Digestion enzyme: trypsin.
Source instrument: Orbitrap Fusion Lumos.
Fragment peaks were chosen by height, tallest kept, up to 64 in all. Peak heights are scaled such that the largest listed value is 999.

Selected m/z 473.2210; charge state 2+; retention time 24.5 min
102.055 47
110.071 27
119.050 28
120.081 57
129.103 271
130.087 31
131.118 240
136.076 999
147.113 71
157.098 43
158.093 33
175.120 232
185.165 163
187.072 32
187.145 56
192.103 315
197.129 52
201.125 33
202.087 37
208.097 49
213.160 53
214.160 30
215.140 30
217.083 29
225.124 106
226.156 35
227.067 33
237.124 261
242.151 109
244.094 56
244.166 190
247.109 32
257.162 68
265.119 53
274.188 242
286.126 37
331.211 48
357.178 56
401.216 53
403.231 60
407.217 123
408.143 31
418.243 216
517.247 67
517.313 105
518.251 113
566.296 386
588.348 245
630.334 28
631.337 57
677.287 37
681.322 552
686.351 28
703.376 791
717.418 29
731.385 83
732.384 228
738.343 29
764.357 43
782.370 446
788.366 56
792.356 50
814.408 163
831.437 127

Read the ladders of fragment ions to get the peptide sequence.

The precursor appears at m/z 473.2210 with charge 2+; its neutral mass is 944.427 Da.

y series, read from the C-terminus, beginning at water plus a proton (19.018):
y1 175.120: +156.102 = R
y2 274.188: +99.068 = V
y3 403.231: +129.043 = E
y4 566.296: +163.065 = Y
y5 681.322: +115.026 = D
y6 782.370: +101.048 = T
MH+ exceeds the last y ion by 163.06, corresponding to Y

The peptide comes out as YTDYEVR, calculated mass 944.424 Da.

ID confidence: very high
Fragment assignments:
102.055,immonium E
136.076,immonium Y
158.093,y(1)-NH3
175.120,y(1)
217.083,int. TD
237.124,a(2)
247.109,b(2)-H2O
257.162,y(2)-NH3
265.119,b(2)
274.188,y(2)
403.231,y(3)
408.143,int. DYE
566.296,y(4)
681.322,y(5)
764.357,y(6)-H2O
782.370,y(6)